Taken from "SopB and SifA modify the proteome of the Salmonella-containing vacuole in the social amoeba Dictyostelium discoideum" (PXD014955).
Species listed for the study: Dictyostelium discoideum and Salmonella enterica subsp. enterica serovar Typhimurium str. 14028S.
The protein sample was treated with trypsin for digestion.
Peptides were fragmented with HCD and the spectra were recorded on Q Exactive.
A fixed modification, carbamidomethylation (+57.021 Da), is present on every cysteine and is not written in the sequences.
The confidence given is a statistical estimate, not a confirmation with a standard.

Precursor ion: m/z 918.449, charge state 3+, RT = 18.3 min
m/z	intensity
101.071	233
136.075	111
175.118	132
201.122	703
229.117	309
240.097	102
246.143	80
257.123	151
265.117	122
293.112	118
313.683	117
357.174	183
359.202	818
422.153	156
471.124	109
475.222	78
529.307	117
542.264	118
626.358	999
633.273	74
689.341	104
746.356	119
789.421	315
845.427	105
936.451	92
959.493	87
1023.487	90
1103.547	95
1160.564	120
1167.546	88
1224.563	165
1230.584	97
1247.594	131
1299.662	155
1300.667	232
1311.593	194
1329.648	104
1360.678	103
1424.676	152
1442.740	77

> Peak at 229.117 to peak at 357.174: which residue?
Difference 128.057, in line with glutamine (Q) (residue mass 128.059).

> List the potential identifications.
DLQQGFYQHIVLSGGSSM(ox)YPGLPSR
Confidence: 99%

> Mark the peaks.
175.12 y1, 359.20 y3, 529.31 y5, 626.36 y6, 313.68 y6++, 789.42 y7, 936.45 y8, 1023.49 y9, 1167.55 y11, 1224.56 y12, 1311.59 y13, 1424.68 y14, 229.12 b2, 357.17 b3, 1230.58 b10, 1329.65 b11, 1442.74 b12, 959.49 y9-CH4SO, 1103.55 y11-CH4SO, 1160.56 y12-CH4SO, 1247.59 y13-CH4SO, 1360.68 y14-CH4SO, 201.12 a2, 257.12 int(QQ), 101.07 Imm-Q, 136.08 Imm-Y

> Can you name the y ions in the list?
y1, y3, y5, y6, y7, y8, y9, y11, y12, y13 and y14.

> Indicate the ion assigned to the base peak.
The peak at m/z 626.358 is y6: the last 6 residues (PGLPSR), charge 1+.